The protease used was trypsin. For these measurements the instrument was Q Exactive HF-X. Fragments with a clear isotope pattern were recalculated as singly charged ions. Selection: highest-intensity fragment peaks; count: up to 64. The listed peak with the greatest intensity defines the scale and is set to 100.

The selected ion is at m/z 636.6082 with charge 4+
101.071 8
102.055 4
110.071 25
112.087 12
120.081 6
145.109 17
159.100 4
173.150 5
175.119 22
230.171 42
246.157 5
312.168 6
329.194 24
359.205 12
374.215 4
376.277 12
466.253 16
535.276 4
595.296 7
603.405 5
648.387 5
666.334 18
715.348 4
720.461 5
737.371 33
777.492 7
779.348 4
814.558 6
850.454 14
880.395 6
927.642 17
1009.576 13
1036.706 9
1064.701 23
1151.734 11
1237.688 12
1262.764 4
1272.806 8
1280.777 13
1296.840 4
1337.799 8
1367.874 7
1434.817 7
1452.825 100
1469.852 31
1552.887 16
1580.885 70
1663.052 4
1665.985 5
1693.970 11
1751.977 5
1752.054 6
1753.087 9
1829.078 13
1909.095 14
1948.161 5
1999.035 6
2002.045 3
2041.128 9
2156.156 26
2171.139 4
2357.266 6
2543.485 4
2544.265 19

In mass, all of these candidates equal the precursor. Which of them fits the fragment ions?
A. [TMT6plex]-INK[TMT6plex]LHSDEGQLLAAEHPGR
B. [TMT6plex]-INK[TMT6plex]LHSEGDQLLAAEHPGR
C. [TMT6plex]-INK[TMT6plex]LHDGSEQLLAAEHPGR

Choice B ([TMT6plex]-INK[TMT6plex]LHSEGDQLLAAEHPGR). Matched b and y ions by option: 14 for A, 16 for B and 13 for C.

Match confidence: 99%
Matched peaks:
101.071	immonium Q
102.055	immonium E
110.071	immonium H
112.087	immonium R-NH3
175.119	y1+
230.171	intact tag
312.168	y3-NH3+
329.194	y3+
466.253	y4+
595.296	y5+
666.334	y6+
737.371	y7+
814.558	b3+
850.454	y8+
927.642	b4+
1036.706	a5+
1064.701	b5+
1151.734	b6+
1262.764	b7-H2O+
1280.777	b7+
1337.799	b8+
1434.817	b9-H2O+
1452.825	b9+
1552.887	a10+
1580.885	b10+
1665.985	a11+
1693.970	b11+